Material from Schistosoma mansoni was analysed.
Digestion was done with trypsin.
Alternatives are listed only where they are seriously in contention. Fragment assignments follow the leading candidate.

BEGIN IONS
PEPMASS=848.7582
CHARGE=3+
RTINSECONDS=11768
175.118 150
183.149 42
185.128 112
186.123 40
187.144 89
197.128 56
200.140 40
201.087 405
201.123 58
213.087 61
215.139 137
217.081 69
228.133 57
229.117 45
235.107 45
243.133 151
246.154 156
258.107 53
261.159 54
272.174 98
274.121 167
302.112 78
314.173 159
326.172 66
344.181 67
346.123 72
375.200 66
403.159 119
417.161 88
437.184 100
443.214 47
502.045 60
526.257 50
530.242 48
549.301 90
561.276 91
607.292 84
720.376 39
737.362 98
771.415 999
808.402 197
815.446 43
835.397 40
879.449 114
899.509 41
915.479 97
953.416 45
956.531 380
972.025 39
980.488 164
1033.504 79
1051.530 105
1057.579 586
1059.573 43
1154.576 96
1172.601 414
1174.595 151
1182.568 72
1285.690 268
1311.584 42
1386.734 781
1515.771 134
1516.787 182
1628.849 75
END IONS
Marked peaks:
- y1, 175.118
- internal-LA, 185.128
- internal-GK, 186.123
- internal-TL-CO, 187.144
- internal-TL-H2O, 197.128
- b2, 201.087
- internal-LD-CO, 201.123
- internal-TL, 215.139
- internal-TD, 217.081
- internal-LD, 229.117
- internal-EL, 243.133
- y2, 246.154
- internal-DW, 302.112
- internal-LAE, 314.173
- internal-LET-H2O, 326.172
- internal-LET, 344.181
- internal-ETD, 346.123
- y3, 375.200
- internal-TDW, 403.159
- b4, 417.161
- internal-AELE, 443.214
- y4, 561.276
- y6, 771.415
- y15 2+, 879.449
- y7, 899.509
- y8, 956.531
- y9, 1057.579
- y10, 1172.601
- y11, 1285.690
- y12, 1386.734
- y13, 1515.771
- y13 iso1, 1516.787
- y14, 1628.849
Match: AETDWLAELETLDTGKPLWEAR, 99%
Modified residues: none
Calculated mass: 2543.2544 Da
Precursor error: -0.6 ppm
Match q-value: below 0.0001
Protein: Aldedh domain-containing protein (G4VAZ9)
Location: 101-122
Organism: Schistosoma mansoni
Observed mass: 2543.253 Da
Order not shown by the fragments: A1-E2, T3-D4, W5-A7, P17-L18